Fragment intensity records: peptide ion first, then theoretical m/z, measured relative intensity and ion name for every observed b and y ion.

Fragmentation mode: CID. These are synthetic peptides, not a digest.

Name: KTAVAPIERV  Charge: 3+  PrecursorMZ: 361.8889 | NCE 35
* 236.150, 5 (b5²⁺)
* 284.676, 8 (b6²⁺)
* 307.187, 100 (y5²⁺)
* 341.218, 5 (b7²⁺)
* 342.706, 4 (y6²⁺)
* 400.255, 10 (b4)
* 403.230, 17 (y3)
* 405.740, 1 (b8²⁺)
* 471.293, 47 (b5)
* 478.282, 2 (y9²⁺)
* 516.314, 9 (y4)
* 568.345, 3 (b6)
* 613.367, 10 (y5)

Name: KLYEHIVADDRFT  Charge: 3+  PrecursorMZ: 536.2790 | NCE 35
* 212.121, 2 (y3²⁺)
* 242.186, 5 (b2)
* 267.134, 4 (y2)
* 269.635, 1 (y4²⁺)
* 327.148, 11 (y5²⁺)
* 336.179, 22 (b5²⁺)
* 362.667, 6 (y6²⁺)
* 392.721, 30 (b6²⁺)
* 405.250, 8 (b3)
* 412.201, 10 (y7²⁺)
* 423.235, 18 (y3)
* 442.255, 65 (b7²⁺)
* 468.743, 20 (y8²⁺)
* 477.774, 58 (b8²⁺)
* 538.262, 7 (y4)
* 592.801, 8 (b10²⁺)
* 601.794, 21 (y10²⁺)
* 653.289, 45 (y5)
* 670.852, 9 (b11²⁺)
* 671.351, 89 (b5)
* 683.325, 43 (y11²⁺)
* 724.326, 100 (y6)
* 739.867, 66 (y12²⁺)
* 744.386, 66 (b12²⁺)
* 784.435, 18 (b6)
* 823.394, 91 (y7)
* 883.504, 1 (b7)
* 936.479, 7 (y8)
* 954.541, 3 (b8)

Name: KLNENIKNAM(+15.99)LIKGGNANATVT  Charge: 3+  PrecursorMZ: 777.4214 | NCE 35
* 643.350, 12 (b11²⁺)
* 690.342, 12 (y7)
* 699.892, 100 (b12²⁺)
* 712.399, 12 (b6)
* 763.940, 12 (b13²⁺)
* 877.983, 12 (b16²⁺)
* 913.501, 18 (b17²⁺)
* 970.523, 18 (b18²⁺)
* 1006.041, 59 (b19²⁺)
* 1045.564, 6 (y11)
* 1056.565, 82 (b20²⁺)
* 1101.581, 12 (y21²⁺)
* 1106.099, 12 (b21²⁺)

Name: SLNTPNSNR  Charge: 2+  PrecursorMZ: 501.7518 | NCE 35
* 175.119, 3 (y1)
* 201.123, 13 (b2)
* 289.162, 1 (y2)
* 294.148, 4 (y5²⁺)
* 315.166, 6 (b3)
* 344.672, 1 (y6²⁺)
* 376.194, 2 (y3)
* 401.694, 58 (y7²⁺)
* 416.214, 43 (b4)
* 458.236, 3 (y8²⁺)
* 490.237, 4 (y4)
* 587.290, 100 (y5)
* 627.310, 1 (b6)
* 688.337, 32 (y6)
* 802.380, 39 (y7)

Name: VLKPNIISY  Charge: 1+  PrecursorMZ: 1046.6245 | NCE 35
* 341.255, 2 (b3)
* 438.307, 39 (b4)
* 495.281, 1 (y4)
* 552.350, 4 (b5)
* 609.324, 1 (y5)
* 665.434, 41 (b6)
* 706.377, 100 (y6)
* 778.519, 95 (b7)
* 834.472, 55 (y7)
* 865.551, 54 (b8)
* 947.556, 4 (y8)

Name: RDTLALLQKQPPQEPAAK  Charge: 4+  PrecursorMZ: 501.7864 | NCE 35
* 279.156, 3 (b5²⁺)
* 322.174, 1 (y6²⁺)
* 335.698, 13 (b6²⁺)
* 370.701, 2 (y7²⁺)
* 373.183, 1 (b3)
* 386.240, 11 (y4)
* 389.900, 4 (b10³⁺)
* 392.240, 33 (b7²⁺)
* 407.891, 7 (y11³⁺)
* 419.227, 41 (y8²⁺)
* 422.251, 5 (b11³⁺)
* 445.586, 28 (y12³⁺)
* 454.602, 3 (b12³⁺)
* 456.269, 3 (b8²⁺)
* 483.256, 29 (y9²⁺)
* 486.267, 10 (b4)
* 515.282, 7 (y5)
* 520.317, 3 (b9²⁺)
* 540.302, 9 (b14³⁺)
* 547.304, 17 (y10²⁺)
* 557.304, 34 (b5)
* 584.346, 41 (b10²⁺)
* 596.332, 2 (b16³⁺)
* 611.333, 100 (y11²⁺)
* 620.011, 1 (b17³⁺)
* 632.872, 2 (b11²⁺)
* 643.341, 5 (y6)
* 667.875, 57 (y12²⁺)
* 670.388, 44 (b6)
* 724.417, 13 (y13²⁺)
* 740.394, 5 (y7)
* 745.428, 2 (b13²⁺)
* 759.936, 4 (y14²⁺)
* 783.472, 4 (b7)
* 809.949, 2 (b14²⁺)
* 837.446, 3 (y8)
* 911.531, 2 (b8)
* 1039.626, 3 (b9)

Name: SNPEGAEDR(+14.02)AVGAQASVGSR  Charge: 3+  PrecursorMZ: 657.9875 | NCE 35
* 202.082, 2 (b2)
* 319.172, 4 (y3)
* 418.241, 2 (y4)
* 505.273, 11 (y5)
* 521.233, 7 (b10²⁺)
* 556.236, 4 (b6)
* 570.768, 24 (b11²⁺)
* 576.310, 11 (y6)
* 586.828, 4 (y12²⁺)
* 599.278, 2 (b12²⁺)
* 634.797, 9 (b13²⁺)
* 644.342, 2 (y13²⁺)
* 698.826, 11 (b14²⁺)
* 704.369, 7 (y7)
* 708.863, 7 (y14²⁺)
* 734.345, 13 (b15²⁺)
* 744.382, 7 (y15²⁺)
* 772.892, 15 (y16²⁺)
* 775.406, 2 (y8)
* 777.861, 4 (b16²⁺)
* 827.395, 7 (b17²⁺)
* 832.427, 22 (y9)
* 837.414, 7 (y17²⁺)
* 855.906, 4 (b18²⁺)
* 885.940, 100 (y18²⁺)

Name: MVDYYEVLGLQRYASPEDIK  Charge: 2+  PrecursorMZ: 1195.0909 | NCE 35
* 346.143, 1 (b3)
* 375.224, 8 (y3)
* 504.266, 2 (y4)
* 509.206, 2 (b4)
* 601.319, 44 (y5)
* 603.809, 2 (y10²⁺)
* 660.351, 3 (y11²⁺)
* 672.270, 8 (b5)
* 688.351, 26 (y6)
* 688.862, 10 (y12²⁺)
* 734.369, 2 (b12²⁺)
* 745.404, 3 (y13²⁺)
* 759.388, 12 (y7)
* 794.938, 7 (y14²⁺)
* 801.312, 15 (b6)
* 815.900, 1 (b13²⁺)
* 851.419, 10 (b14²⁺)
* 859.460, 8 (y15²⁺)
* 894.935, 3 (b15²⁺)
* 900.381, 20 (b7)
* 922.452, 17 (y8)
* 940.991, 22 (y16²⁺)
* 943.461, 1 (b16²⁺)
* 1007.983, 2 (b17²⁺)
* 1013.465, 25 (b8)
* 1022.523, 100 (y17²⁺)
* 1065.496, 8 (b18²⁺)
* 1070.486, 7 (b9)
* 1078.553, 25 (y9)
* 1080.036, 24 (y18²⁺)
* 1122.038, 22 (b19²⁺)
* 1129.571, 18 (y19²⁺)
* 1183.570, 11 (b10)
* 1206.611, 8 (y10)
* 1311.629, 2 (b11)
* 1319.695, 11 (y11)
* 1376.717, 64 (y12)
* 1467.730, 20 (b12)
* 1489.801, 39 (y13)
* 1588.869, 14 (y14)
* 1630.793, 17 (b13)
* 1701.830, 60 (b14)
* 1717.912, 7 (y15)
* 1788.863, 64 (b15)
* 1880.975, 6 (y16)

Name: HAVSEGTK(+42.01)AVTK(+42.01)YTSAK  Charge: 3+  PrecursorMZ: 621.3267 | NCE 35
* 209.103, 2 (b2)
* 218.150, 8 (y2)
* 262.627, 2 (b5²⁺)
* 285.150, 1 (y5²⁺)
* 305.182, 44 (y3)
* 308.172, 7 (b3)
* 370.203, 4 (y6²⁺)
* 395.204, 2 (b4)
* 406.230, 33 (y4)
* 420.727, 30 (y7²⁺)
* 426.714, 19 (b8²⁺)
* 462.233, 72 (b9²⁺)
* 470.261, 30 (y8²⁺)
* 505.779, 12 (y9²⁺)
* 511.767, 61 (b10²⁺)
* 524.246, 3 (b5)
* 562.291, 36 (b11²⁺)
* 569.293, 52 (y5)
* 581.268, 6 (b6)
* 590.832, 17 (y10²⁺)
* 641.356, 2 (y11²⁺)
* 647.344, 23 (b12²⁺)
* 669.867, 3 (y12²⁺)
* 682.315, 14 (b7)
* 728.875, 50 (b13²⁺)
* 734.388, 1 (y13²⁺)
* 739.398, 35 (y6)
* 777.904, 2 (y14²⁺)
* 779.399, 88 (b14²⁺)
* 822.915, 16 (b15²⁺)
* 827.438, 5 (y15²⁺)
* 840.446, 100 (y7)
* 852.421, 17 (b8)
* 858.434, 25 (b16²⁺)
* 862.957, 7 (y16²⁺)
* 923.458, 33 (b9)
* 939.515, 38 (y8)
* 1010.552, 28 (y9)
* 1022.527, 14 (b10)
* 1123.574, 3 (b11)

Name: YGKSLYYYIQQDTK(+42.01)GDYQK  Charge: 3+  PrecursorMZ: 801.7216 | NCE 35
* 275.171, 4 (y2)
* 277.134, 4 (y4²⁺)
* 349.187, 5 (b3)
* 390.698, 3 (y6²⁺)
* 436.219, 3 (b4)
* 438.235, 26 (y3)
* 441.222, 9 (y7²⁺)
* 498.735, 2 (y8²⁺)
* 519.750, 12 (b8²⁺)
* 549.303, 14 (b5)
* 553.262, 28 (y4)
* 562.765, 28 (y9²⁺)
* 576.292, 14 (b9²⁺)
* 610.283, 100 (y5)
* 626.794, 39 (y10²⁺)
* 640.322, 20 (b10²⁺)
* 683.336, 30 (y11²⁺)
* 704.351, 29 (b11²⁺)
* 712.366, 39 (b6)
* 761.864, 23 (b12²⁺)
* 764.868, 38 (y12²⁺)
* 780.389, 36 (y6)
* 812.388, 3 (b13²⁺)
* 846.399, 26 (y13²⁺)
* 875.430, 56 (b7)
* 881.436, 38 (y7)
* 897.441, 26 (b14²⁺)
* 925.952, 9 (b15²⁺)
* 927.931, 16 (y14²⁺)
* 983.465, 47 (b16²⁺)
* 984.473, 13 (y15²⁺)
* 996.463, 70 (y8)
* 1027.989, 3 (y16²⁺)
* 1038.493, 59 (b8)
* 1064.997, 11 (b17²⁺)
* 1092.036, 6 (y17²⁺)
* 1120.547, 19 (y18²⁺)
* 1124.522, 50 (y9)
* 1129.026, 60 (b18²⁺)
* 1151.577, 51 (b9)
* 1252.580, 28 (y10)
* 1279.636, 19 (b10)
* 1365.664, 4 (y11)
* 1407.694, 3 (b11)
* 1522.721, 3 (b12)

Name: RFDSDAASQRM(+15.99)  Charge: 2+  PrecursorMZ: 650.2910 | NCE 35
* 419.204, 46 (b3)
* 567.768, 46 (b10²⁺)
* 621.263, 100 (b5)
* 679.319, 54 (y6)
* 763.337, 8 (b7)
* 881.378, 38 (y8)

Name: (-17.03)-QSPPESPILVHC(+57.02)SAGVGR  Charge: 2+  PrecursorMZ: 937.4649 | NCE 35
* 296.124, 4 (b3)
* 388.230, 5 (y4)
* 393.177, 8 (b4)
* 459.267, 4 (y5)
* 522.219, 4 (b5)
* 528.274, 3 (y10²⁺)
* 546.299, 9 (y6)
* 609.251, 10 (b6)
* 633.343, 19 (y12²⁺)
* 676.859, 26 (y13²⁺)
* 706.330, 33 (y7)
* 708.335, 3 (b13²⁺)
* 741.380, 1 (y14²⁺)
* 789.906, 8 (y15²⁺)
* 819.388, 11 (b8)
* 821.898, 2 (b16²⁺)
* 838.433, 97 (y16²⁺)
* 843.389, 100 (y8)
* 850.409, 2 (b17²⁺)
* 942.457, 18 (y9)
* 1031.541, 4 (b10)
* 1055.542, 37 (y10)
* 1168.625, 14 (y11)
* 1265.678, 42 (y12)
* 1328.630, 4 (b12)
* 1352.710, 10 (y13)
* 1415.662, 2 (b13)
* 1481.753, 1 (y14)
* 1486.699, 3 (b14)
* 1543.721, 1 (b15)
* 1578.806, 2 (y15)
* 1642.789, 4 (b16)
* 1699.811, 1 (b17)